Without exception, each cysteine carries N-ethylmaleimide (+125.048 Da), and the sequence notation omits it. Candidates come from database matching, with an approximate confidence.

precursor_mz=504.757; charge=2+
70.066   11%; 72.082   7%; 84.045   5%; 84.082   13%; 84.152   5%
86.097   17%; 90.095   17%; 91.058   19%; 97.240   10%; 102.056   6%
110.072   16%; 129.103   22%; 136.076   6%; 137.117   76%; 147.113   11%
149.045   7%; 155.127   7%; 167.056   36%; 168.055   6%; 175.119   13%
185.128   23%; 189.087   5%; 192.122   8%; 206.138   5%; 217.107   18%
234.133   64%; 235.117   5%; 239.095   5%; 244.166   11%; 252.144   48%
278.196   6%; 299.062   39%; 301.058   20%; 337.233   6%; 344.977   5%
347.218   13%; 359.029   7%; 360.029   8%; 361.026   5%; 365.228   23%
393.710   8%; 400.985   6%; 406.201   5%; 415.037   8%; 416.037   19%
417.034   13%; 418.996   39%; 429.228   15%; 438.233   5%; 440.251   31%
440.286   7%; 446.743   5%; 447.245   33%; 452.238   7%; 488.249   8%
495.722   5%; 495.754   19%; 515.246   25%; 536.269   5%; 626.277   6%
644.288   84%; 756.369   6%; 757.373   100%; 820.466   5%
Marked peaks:
185.128	y1
515.246	y4
644.288	y5
757.373	y6
447.245	y7++
252.144	b2
365.228	b3
626.277	y5-H2O
234.133	b2-H2O
235.117	b2-NH3
347.218	b3-H2O
337.233	a3
495.754	precursor-H2O++
84.045	imm(E-H2O)
86.097	imm(L/I)
102.056	imm(E)
Shortlist:
* DK(+8)IETNDR(+10): 99%
Modified residues: a heavy SILAC label on K2 and a heavy SILAC label on R8
Chemical formula: C27[13C]12H67N7[15N]6O17
Monoisotopic mass: 1007.5003 Da
Intensity explained: 44%
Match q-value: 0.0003
From protein: RNA-splicing ligase RtcB homolog (RtcB, Q9VIW7)
Species: Drosophila melanogaster
Neutral mass: 1007.499 Da
Order not shown by the fragments: T5-D7

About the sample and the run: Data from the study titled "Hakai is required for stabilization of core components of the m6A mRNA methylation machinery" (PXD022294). Sampled organism(s): Drosophila melanogaster. Recorded for this sample: strain: S2R+; material: cells; silac mix: Hakai knockdown (heavy) vs lacZ control knockdown (light), forward. For digestion, trypsin was used. Fragmentation was carried out by HCD, with Q Exactive Plus as the instrument.